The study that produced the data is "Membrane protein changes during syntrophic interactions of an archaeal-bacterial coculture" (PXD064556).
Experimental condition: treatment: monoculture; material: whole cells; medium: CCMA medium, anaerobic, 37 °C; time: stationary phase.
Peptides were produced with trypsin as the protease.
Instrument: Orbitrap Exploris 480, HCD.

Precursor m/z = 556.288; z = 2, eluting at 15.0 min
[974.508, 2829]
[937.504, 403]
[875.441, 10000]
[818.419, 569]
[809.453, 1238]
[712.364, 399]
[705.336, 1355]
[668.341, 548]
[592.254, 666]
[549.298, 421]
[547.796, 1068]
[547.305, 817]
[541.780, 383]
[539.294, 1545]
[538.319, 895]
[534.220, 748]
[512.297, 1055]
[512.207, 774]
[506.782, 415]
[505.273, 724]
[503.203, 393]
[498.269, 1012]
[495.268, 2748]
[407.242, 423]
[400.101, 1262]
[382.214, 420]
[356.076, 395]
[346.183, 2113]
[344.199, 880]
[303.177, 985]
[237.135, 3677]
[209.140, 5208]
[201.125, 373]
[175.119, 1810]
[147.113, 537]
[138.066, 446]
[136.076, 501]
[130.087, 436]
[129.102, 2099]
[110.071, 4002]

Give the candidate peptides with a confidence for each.
HVGIIMDGNR 99%

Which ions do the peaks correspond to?
175.119 = y_1, 346.183 = y_3, 592.254 = y_5, 705.336 = y_6, 818.419 = y_7, 875.441 = y_8, 974.508 = y_9, 237.135 = b_2, 407.242 = b_4, 209.140 = a_2, 110.071 = H immonium

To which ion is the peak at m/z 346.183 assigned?
m/z 346.183 is assigned as y_3, that is, the last 3 residues (GNR), charge 1+.

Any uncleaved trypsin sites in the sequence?
The peptide contains none.